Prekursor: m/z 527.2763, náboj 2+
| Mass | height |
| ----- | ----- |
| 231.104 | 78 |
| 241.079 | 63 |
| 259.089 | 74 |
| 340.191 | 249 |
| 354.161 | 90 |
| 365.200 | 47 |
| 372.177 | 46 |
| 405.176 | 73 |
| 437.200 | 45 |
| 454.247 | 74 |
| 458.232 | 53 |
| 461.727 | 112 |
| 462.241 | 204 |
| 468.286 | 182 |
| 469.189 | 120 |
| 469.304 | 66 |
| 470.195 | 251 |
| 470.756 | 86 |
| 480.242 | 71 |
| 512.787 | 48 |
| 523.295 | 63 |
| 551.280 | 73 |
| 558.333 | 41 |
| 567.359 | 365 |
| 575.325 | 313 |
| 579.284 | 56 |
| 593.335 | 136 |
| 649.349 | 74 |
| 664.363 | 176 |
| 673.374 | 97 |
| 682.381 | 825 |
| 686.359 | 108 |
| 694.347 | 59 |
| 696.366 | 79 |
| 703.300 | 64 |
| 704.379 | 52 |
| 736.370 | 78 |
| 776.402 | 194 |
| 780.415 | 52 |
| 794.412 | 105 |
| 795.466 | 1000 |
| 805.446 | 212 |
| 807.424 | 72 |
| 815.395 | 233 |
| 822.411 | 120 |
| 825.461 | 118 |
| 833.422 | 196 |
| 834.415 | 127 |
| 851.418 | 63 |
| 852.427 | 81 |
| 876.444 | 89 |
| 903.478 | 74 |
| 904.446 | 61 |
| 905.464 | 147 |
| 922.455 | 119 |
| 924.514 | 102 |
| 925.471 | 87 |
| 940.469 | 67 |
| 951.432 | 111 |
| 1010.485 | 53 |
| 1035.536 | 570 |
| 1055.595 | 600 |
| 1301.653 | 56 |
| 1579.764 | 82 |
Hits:
  EELDVKHAL	very strong
Modifications: none
Mass error: -11.5 ppm
Cleavages seen: 8 of 8
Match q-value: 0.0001
Source protein: Structural maintenance of chromosomes protein 6 (SMC6, Q96SB8)
Protein positions: 451-459
Species: Homo sapiens
Measured neutral mass: 1052.538 Da
Residues whose order the peaks leave open: none
Fragment ions: b2-H2O at 241.079, b2 at 259.089, y3 at 340.191, b3-H2O at 354.161, b3 at 372.177, y8-NH3++ at 454.247, b8++ at 461.727, y4 at 468.286, b4-H2O at 469.189, y5 at 567.359, y6-H2O at 664.363, y6 at 682.381, b6-H2O at 696.366, y7 at 795.466, b7-H2O at 833.422, b7-NH3 at 834.415, b7 at 851.418, b8-H2O at 904.446, b8 at 922.455, y8 at 924.514

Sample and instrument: Source species: Homo sapiens. Experimental condition: material: pleural effusion cells; clinical group: epithelioid malignant pleural mesothelioma; extract: HLA class I peptides (W6/32 immunoprecipitation). Undigested sample; no protease applied. Acquisition was done on Bruker Daltonics timsTOF series.